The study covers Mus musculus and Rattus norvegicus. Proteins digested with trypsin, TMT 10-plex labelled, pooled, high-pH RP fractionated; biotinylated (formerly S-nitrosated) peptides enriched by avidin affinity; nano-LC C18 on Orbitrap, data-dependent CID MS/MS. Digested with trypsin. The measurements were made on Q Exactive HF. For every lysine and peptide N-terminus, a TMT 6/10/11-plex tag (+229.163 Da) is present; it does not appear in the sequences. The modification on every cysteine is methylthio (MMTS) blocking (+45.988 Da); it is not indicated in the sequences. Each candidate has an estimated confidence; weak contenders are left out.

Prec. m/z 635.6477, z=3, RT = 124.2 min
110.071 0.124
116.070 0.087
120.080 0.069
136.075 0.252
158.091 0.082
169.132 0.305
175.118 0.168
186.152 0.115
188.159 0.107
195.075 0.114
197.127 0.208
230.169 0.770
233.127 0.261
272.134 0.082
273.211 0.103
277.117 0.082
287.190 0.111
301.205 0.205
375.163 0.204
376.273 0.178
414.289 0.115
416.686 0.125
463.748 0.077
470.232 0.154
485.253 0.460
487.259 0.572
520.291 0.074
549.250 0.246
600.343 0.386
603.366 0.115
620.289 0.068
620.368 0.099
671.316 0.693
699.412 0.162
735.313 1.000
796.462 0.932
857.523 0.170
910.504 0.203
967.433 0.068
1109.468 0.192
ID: GM[Oxidation]DADPYNPVLPTNR [0.99]
Mods: oxidation on M2
Molecular formula: C79[13C]4H130N21[15N]O27S
Matched intensity: 76%
Backbone bonds with an ion: 10 of 14
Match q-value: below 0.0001
Observed mass: 1903.921 Da
Order taken from the database: M2-D3, P6-Y7, P12-N14
Fragment assignments:
m/z 136.075: Imm-Y
m/z 158.091: y1-NH3
m/z 169.132: internal-PV-CO
m/z 175.118: y1
m/z 197.127: internal-PV
m/z 230.169: intact tag
m/z 272.134: y2-NH3
m/z 287.190: b1
m/z 375.163: internal-PYN
m/z 470.232: y4-NH3
m/z 485.253: b3-CH4SO
m/z 487.259: y4
m/z 549.250: b3
m/z 600.343: y5
m/z 620.289: b4
m/z 671.316: b5-CH4SO
m/z 699.412: y6
m/z 735.313: b5
m/z 796.462: y7
m/z 910.504: y8
m/z 1109.468: b8